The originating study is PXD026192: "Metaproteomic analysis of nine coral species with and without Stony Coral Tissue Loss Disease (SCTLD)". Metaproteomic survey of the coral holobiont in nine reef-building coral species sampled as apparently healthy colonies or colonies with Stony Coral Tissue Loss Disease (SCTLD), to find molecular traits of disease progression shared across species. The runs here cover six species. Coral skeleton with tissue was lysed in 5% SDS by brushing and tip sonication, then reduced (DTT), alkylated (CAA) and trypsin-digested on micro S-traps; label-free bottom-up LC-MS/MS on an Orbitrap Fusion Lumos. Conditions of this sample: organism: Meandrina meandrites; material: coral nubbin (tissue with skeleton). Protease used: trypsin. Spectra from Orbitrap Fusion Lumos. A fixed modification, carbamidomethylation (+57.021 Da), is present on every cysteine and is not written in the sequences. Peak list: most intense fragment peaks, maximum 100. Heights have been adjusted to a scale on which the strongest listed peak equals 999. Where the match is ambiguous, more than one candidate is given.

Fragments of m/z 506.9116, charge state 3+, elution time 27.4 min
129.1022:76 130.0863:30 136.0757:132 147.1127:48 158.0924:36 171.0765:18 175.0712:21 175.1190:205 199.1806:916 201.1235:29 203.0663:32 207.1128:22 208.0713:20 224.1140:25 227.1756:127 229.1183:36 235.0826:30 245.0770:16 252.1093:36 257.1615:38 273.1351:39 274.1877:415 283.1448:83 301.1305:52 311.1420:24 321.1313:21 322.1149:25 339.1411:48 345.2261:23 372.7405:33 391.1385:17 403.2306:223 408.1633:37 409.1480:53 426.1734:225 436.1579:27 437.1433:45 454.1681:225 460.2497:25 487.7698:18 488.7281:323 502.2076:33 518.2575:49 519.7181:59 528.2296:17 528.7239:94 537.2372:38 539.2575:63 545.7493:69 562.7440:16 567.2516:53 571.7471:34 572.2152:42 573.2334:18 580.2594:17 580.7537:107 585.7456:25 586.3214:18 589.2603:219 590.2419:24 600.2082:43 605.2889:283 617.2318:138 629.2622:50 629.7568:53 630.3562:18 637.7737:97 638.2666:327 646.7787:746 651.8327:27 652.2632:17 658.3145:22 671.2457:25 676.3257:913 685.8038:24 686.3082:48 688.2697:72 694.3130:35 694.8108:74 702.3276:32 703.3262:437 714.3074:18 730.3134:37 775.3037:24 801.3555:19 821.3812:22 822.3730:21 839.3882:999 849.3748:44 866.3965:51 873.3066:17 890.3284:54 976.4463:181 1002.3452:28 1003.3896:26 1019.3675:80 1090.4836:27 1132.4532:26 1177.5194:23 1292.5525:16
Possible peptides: unassigned